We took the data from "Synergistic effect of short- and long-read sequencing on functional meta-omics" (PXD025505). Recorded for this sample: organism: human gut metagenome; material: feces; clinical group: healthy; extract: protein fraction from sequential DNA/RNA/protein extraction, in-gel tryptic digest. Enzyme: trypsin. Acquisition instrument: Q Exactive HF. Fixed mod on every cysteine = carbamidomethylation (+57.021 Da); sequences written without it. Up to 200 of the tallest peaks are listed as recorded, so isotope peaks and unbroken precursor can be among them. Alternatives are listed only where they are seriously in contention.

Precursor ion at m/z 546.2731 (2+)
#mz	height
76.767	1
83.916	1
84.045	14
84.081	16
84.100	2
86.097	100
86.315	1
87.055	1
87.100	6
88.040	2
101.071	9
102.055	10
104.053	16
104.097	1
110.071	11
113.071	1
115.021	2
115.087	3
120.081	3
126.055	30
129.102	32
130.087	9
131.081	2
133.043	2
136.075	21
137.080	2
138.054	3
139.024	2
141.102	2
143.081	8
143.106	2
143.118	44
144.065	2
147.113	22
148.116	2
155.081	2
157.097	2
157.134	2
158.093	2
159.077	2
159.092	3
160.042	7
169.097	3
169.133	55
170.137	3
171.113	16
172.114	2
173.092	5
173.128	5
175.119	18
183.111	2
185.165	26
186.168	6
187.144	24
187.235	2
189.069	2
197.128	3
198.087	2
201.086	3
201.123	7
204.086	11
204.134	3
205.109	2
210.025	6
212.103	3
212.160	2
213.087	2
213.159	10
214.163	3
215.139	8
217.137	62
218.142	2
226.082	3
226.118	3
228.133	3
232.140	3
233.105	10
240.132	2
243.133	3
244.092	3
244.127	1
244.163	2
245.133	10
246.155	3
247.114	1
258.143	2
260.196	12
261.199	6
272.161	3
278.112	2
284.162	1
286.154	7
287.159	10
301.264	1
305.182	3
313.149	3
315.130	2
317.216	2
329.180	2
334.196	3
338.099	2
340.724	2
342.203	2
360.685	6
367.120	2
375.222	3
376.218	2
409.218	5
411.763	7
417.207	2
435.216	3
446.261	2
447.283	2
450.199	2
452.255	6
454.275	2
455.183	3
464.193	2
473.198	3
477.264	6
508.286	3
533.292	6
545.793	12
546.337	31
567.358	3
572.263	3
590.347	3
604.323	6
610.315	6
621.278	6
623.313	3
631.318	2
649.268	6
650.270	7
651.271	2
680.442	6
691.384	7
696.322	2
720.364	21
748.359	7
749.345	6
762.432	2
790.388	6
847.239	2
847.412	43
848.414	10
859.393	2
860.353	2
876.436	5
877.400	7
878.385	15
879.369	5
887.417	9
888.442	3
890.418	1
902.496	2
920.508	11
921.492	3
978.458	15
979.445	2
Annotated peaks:
- y1, 147.11
- y3, 375.22
- y4, 446.26
- y5, 533.29
- y6, 604.32
- y8, 790.39
- y9, 847.41
- y10, 978.46
- b2, 245.13
- y1-H2O, 129.10
- y1-NH3, 130.09
- y2-H2O, 258.14
- a2, 217.14
- int(GGE-H2O), 226.08
- int(GGE), 244.09
- int(GGEA), 315.13
- int(ASAV), 329.18
- imm. E-H2O, 84.05
- imm. K-NH3, 84.08
- imm. L/I, 86.10
- imm. E, 102.06
- imm. M, 104.05
- imm. L/I M+1, 87.10
- y1 M+1, 148.12
- a2 M+1, 218.14
- y9 M+1, 848.41
Peptide: IMGGEASAVEK
Confidence: 0.99
Mass error: -1.1 ppm
Matched intensity: 35%
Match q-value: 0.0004
Measured neutral mass: 1090.532 Da
Order not fixed by the main ion series: G4-E5, V9-E10